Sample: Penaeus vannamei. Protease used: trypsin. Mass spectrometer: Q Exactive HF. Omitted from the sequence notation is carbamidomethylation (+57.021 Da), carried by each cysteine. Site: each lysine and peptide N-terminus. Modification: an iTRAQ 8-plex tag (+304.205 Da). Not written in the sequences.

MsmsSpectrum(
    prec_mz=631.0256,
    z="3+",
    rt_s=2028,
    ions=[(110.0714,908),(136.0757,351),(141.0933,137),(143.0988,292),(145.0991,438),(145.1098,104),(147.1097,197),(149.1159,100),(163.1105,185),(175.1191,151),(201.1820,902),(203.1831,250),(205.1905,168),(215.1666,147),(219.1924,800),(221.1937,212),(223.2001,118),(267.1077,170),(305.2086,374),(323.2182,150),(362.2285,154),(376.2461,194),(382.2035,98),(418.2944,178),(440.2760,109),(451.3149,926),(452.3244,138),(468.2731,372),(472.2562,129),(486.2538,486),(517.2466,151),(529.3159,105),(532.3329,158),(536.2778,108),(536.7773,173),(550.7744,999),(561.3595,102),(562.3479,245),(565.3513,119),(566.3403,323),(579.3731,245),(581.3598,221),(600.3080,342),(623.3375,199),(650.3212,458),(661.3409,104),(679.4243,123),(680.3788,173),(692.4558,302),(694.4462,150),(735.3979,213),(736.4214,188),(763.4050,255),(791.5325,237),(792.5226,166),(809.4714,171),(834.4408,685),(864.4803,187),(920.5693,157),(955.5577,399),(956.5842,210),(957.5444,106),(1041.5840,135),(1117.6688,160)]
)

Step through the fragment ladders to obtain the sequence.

Precursor m/z 631.0256 at 3+ works out to 1890.055 Da neutral mass.

The y ladder begins at 19.018 (water plus a proton) and is read from the C-terminus:
y1 451.3149: +432.2971 = K(+304.21)
y2 579.3731: +128.0582 = Q
y3 692.4558: +113.0827 = L/I
y4 791.5325: +99.0767 = V
y5 920.5693: +129.0368 = E
Last y ion to MH+: 970.49 = a stretch of undetermined residues

The b ions, taken from the N-terminus, build up from a proton (1.007):
b1 376.2461: +375.2388 = A with the terminal +304.21
b2 536.2778: +160.0317 = C(+57.02)
b3 650.3212: +114.0434 = N
b4 763.4050: +113.0838 = L/I
b5 834.4408: +71.0358 = A

b 834.4408 plus y 920.5693 differs from the neutral mass plus two protons by 137.06 = H

ACNIAHEVIQK, calculated mass 1890.061 Da, is the peptide that was matched. The ladders do not distinguish L from I.

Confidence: confident
Fragment ions: 110.0714 imm. H, 305.2086 intact tag, 376.2461 b1, 451.3149 y1, 486.2538 b6^2, 529.3159 y6^2, 536.2778 b2, 550.7744 b7^2, 561.3595 y2-H2O, 562.3479 y2-NH3, 579.3731 y2, 600.3080 b8^2, 650.3212 b3, 692.4558 y3, 763.4050 b4, 791.5325 y4, 834.4408 b5, 920.5693 y5